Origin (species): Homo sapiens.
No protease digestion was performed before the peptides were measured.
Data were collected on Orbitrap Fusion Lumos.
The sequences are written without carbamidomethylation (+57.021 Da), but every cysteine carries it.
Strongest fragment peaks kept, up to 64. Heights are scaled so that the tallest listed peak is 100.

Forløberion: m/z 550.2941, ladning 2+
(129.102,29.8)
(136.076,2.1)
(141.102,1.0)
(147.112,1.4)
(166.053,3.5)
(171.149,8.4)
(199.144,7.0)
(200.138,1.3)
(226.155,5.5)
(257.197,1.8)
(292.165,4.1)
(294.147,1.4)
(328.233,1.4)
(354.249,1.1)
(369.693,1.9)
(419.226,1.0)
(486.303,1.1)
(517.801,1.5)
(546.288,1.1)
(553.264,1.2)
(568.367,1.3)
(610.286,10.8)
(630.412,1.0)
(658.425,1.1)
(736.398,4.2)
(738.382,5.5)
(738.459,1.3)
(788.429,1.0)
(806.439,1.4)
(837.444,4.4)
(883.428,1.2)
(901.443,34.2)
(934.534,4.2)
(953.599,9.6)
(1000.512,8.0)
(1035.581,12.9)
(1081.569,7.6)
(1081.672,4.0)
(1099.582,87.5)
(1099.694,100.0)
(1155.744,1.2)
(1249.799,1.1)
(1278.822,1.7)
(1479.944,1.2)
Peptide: VVYKGTGTKM(+15.99), probability 99%
Modified residues: oxidation on M10; Molecular formula: C48H82N12O15S; Calculated mass: 1098.5743 Da; Precursor mass error: -0.6 ppm; Matched intensity: 48%; Backbone bonds with an ion: 7 of 9; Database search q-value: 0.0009; Protein: Serine/threonine-protein kinase SBK1 (SBK1, Q52WX2); Residues: 70-79; Organism: Homo sapiens; Order not fixed by the main ion series: T6-T8
Fragment annotation: y1 166.053, y2 294.147, y5 553.264, y6 610.286, y7 738.382, y7^2 369.693, y8 901.443, y9 1000.512, b2 199.144, b8 806.439, b9 934.534, y6-CH4SO 546.288, y8-CH4SO 837.444, y8-H2O 883.428, b8-H2O 788.429, a2 171.149, prec 1099.582, Y immonium 136.076